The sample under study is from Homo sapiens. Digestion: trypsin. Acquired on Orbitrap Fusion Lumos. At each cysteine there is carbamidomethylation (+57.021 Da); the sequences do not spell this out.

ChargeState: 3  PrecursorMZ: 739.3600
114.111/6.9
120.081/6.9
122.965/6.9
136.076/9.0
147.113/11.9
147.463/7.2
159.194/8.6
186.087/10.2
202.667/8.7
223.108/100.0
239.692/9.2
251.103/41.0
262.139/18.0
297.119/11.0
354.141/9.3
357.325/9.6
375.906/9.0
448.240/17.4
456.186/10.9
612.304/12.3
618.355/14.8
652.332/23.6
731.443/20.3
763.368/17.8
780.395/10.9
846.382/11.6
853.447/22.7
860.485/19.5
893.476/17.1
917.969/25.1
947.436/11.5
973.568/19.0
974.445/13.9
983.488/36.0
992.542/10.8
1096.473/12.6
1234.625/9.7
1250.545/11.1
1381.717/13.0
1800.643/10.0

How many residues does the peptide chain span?
19 residues long.

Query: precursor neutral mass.
2215.058 Da, found by subtracting 1.00728 from the m/z and multiplying the difference by 3.

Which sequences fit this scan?
SYMESLRNDQVLQGFSVDK
Probability: 99%

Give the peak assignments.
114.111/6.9 ?
120.081/6.9 imm F
122.965/6.9 ?
136.076/9.0 imm Y
147.113/11.9 y1
147.463/7.2 ?
159.194/8.6 ?
186.087/10.2 int. QG
202.667/8.7 ?
223.108/100.0 a2
239.692/9.2 ?
251.103/41.0 b2
262.139/18.0 y2
297.119/11.0 ?
354.141/9.3 ?
357.325/9.6 ?
375.906/9.0 ?
448.240/17.4 y4
456.186/10.9 ?
612.304/12.3 ?
618.355/14.8 ?
652.332/23.6 y6
731.443/20.3 ?
763.368/17.8 y7-NH3
780.395/10.9 y7
846.382/11.6 ?
853.447/22.7 y15²⁺
860.485/19.5 ?
893.476/17.1 y8
917.969/25.1 y16²⁺
947.436/11.5 ?
973.568/19.0 ?
974.445/13.9 ?
983.488/36.0 y17²⁺
992.542/10.8 y9
1096.473/12.6 b9
1234.625/9.7 ?
1250.545/11.1 ?
1381.717/13.0 ?
1800.643/10.0 ?

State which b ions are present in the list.
b2 and b9.

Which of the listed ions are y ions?
y1, y2, y4, y6, y7, y8, y9, y15, y16 and y17.